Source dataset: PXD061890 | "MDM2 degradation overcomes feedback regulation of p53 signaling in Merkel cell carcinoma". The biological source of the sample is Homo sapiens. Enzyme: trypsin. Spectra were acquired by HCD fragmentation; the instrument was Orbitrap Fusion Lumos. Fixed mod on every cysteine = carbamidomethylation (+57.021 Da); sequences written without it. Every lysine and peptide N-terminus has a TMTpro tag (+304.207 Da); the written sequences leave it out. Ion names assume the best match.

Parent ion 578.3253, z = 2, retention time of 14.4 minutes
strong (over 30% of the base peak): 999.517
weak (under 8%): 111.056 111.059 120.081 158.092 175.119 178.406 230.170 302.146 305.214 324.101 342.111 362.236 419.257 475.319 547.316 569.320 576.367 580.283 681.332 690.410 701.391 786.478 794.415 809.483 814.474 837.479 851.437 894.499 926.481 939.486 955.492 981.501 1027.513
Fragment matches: 120.081 imm. F; 158.092 y1-NH3; 175.119 y1; 302.146 y3-NH3; 305.214 tag ion; 362.236 b1; 475.319 b2; 569.320 prec-H2O^2; 576.367 b3; 580.283 y6; 681.332 y7; 690.410 b5; 794.415 y8; 809.483 a6; 837.479 b6; 894.499 b7
Proposed sequence: GLTGGFGSR (prob. 90%)
PTMs: only the fixed ones
Formula: C44[13C]7H83N13[15N]2O15
Calculated mass: 1154.6369 Da
Error: -0.7 ppm
Share of listed intensity explained: 15%
Bond coverage: 7 of 8
Neutral mass: 1154.636 Da
Residues the ladder does not order: none